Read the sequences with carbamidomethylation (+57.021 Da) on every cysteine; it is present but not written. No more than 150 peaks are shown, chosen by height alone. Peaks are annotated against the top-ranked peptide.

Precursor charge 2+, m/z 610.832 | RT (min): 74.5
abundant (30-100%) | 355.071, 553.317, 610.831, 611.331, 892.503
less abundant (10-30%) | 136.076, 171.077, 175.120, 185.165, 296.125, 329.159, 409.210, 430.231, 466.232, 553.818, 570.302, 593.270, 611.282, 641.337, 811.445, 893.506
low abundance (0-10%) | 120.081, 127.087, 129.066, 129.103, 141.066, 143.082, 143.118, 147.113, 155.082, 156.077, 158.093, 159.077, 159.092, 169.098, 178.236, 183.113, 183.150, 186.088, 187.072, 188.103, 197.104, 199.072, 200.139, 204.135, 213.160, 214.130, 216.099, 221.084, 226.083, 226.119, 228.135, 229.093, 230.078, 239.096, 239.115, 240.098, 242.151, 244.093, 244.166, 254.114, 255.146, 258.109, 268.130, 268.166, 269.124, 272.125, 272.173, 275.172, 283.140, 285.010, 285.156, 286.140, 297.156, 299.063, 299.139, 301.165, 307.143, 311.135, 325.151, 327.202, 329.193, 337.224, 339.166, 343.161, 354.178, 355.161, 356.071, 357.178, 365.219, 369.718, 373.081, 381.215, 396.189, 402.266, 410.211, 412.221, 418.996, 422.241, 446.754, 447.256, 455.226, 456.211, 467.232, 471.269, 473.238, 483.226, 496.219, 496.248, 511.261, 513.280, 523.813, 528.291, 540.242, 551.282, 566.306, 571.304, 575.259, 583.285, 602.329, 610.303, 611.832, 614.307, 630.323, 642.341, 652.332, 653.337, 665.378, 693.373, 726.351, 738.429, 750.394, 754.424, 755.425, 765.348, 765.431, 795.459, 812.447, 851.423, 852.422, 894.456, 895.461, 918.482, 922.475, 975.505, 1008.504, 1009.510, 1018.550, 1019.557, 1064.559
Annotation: 175.120 (y1), 471.269 (y5), 528.291 (y6), 738.429 (y8), 369.718 (y8^2), 892.503 (y10), 446.754 (y10^2), 553.317 (y12^2), 329.159 (b3), 693.373 (b7), 750.394 (b8), 918.482 (b10), 975.505 (b11), 158.093 (y1-NH3), 511.261 (y6-NH3), 301.165 (a3), 665.378 (a7), 610.831 (parent^2), 226.119 (GPA internal), 268.166 (GPI internal), 283.140 (GPAG internal), 297.156 (PAGA internal), 365.219 (PGPI internal), 422.241 (PGPIG internal), 447.256 (y10^2 13C), 553.818 (y12^2 13C), 611.331 (parent^2 13C), 611.832 (parent^2 13C2), 893.506 (y10 13C)
First choice: DGRPGPIGPAGAR 0.99
Molecular formula: C51H85N19O16; Monoisotopic mass: 1219.6422 Da; Explained intensity: 38%; Source protein: Collagen alpha-2(I) chain (COL1A2, P08123); Residues: 474-486; Organism: Homo sapiens; Cleavage: one end was not made by the enzyme

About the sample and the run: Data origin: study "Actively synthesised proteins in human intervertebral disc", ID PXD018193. The biological source of the sample is Homo sapiens. Experimental condition: material: annulus fibrosus; clinical group: adolescent idiopathic scoliosis (young, non-degenerated); treatment: ex vivo explant culture with heavy arginine and lysine in hypoxia (1% oxygen); time: 7 days; medium: arginine- and lysine-free alpha-MEM with 10% dialysed FBS, Arg6 and Lys4. The digesting enzyme was trypsin. How were the spectra acquired? On Orbitrap Fusion Lumos, using HCD.